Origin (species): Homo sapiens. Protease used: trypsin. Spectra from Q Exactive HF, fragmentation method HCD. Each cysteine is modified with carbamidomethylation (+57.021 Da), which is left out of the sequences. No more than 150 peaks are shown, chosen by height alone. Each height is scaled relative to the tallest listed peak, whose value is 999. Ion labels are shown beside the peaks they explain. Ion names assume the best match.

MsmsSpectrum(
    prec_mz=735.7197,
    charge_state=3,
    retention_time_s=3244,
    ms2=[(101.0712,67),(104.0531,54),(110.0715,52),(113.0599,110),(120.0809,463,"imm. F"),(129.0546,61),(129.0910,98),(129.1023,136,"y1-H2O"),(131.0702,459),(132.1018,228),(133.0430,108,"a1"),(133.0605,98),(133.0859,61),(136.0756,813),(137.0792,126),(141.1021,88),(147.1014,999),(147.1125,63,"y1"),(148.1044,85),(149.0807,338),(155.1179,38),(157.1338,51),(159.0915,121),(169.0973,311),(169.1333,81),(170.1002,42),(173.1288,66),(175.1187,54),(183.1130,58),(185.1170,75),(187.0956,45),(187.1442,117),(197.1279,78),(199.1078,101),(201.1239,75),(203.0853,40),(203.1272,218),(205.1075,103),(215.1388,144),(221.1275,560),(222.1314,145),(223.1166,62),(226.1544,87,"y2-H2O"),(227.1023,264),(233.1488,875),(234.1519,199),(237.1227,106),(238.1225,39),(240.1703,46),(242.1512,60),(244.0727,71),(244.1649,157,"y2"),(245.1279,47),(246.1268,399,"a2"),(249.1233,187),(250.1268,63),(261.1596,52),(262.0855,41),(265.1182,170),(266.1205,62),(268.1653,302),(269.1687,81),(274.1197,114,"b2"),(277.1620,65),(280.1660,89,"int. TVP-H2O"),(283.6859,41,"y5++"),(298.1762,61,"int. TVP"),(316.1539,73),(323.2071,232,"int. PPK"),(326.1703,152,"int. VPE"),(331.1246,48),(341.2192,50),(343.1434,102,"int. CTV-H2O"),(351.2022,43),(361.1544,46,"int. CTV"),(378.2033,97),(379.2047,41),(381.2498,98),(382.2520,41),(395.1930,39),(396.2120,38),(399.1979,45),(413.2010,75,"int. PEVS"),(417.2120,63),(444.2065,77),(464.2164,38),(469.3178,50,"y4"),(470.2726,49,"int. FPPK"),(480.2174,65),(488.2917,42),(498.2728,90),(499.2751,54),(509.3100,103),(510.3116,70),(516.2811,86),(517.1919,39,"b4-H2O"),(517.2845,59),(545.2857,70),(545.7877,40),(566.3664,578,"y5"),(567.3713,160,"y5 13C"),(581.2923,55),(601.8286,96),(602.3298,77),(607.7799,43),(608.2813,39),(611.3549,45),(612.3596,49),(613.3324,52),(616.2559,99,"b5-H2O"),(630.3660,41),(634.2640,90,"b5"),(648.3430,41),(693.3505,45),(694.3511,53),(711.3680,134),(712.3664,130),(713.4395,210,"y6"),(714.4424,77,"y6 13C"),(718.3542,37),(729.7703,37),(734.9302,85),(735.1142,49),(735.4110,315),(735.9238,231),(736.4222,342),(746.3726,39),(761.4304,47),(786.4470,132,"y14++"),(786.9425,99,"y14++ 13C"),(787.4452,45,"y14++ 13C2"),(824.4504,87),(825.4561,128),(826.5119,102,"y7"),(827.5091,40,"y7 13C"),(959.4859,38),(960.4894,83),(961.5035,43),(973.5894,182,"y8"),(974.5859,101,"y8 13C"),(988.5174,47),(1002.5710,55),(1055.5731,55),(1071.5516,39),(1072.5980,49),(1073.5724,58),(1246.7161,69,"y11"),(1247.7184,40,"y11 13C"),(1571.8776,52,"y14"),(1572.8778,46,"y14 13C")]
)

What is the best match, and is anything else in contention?
CICTVPEVSSVFIFPPKPK
Confidence: near certain
Runners-up: none close

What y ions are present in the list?
y1, y2, y4, y5, y6, y7, y8, y11 and y14.